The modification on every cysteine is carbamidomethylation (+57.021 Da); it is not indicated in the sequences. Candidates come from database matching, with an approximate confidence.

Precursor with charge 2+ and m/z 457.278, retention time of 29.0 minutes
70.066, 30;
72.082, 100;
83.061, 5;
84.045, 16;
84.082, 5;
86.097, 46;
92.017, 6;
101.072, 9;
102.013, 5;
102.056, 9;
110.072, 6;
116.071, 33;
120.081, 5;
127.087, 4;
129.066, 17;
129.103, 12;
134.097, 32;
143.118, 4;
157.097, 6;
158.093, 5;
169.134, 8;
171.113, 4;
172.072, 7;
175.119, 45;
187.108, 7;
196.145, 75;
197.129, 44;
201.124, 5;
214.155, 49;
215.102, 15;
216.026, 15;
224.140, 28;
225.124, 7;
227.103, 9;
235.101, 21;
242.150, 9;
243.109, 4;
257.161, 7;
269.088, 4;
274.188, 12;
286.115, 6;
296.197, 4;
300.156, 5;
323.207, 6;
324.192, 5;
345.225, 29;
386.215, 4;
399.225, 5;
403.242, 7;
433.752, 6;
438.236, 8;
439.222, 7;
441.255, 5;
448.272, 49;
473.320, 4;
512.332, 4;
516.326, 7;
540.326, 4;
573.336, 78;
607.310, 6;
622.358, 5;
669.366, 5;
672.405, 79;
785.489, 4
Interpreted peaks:
175.12	y1
274.19	y2
345.23	y3
573.34	y5
672.41	y6
785.49	y7
242.15	b2
158.09	y1-NH3
257.16	y2-NH3
224.14	b2-H2O
225.12	b2-NH3
323.21	b3-H2O
324.19	b3-NH3
438.24	b4-H2O
439.22	b4-NH3
622.36	b6-H2O
101.07	a1
214.16	a2
448.27	prec-H2O²⁺
143.12	internal AV-CO
171.11	internal AV
187.11	internal VD-CO
215.10	internal VD
300.16	internal DLA
399.23	internal VDLA
72.08	imm. V
84.05	imm. Q-NH3
86.10	imm. L/I
Best match: QIVDLAVR
P(correct): 0.99
Competing matches: none
Modified residues: none | Explained intensity: 60% | Bonds covered: 6 of 7 | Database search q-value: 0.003 | Species: Candidatus Nitrospira

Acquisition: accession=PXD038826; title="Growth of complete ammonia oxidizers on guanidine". Source species: Candidatus Nitrospira inopinata. Proteomics of the comammox bacterium Nitrospira inopinata grown on guanidine or ammonium as sole substrate. The design compares protein expression between the two substrate treatments, with replicate cultures. Enzymatic digestion was performed using trypsin. Instrument: Q Exactive HF (fragmentation by HCD).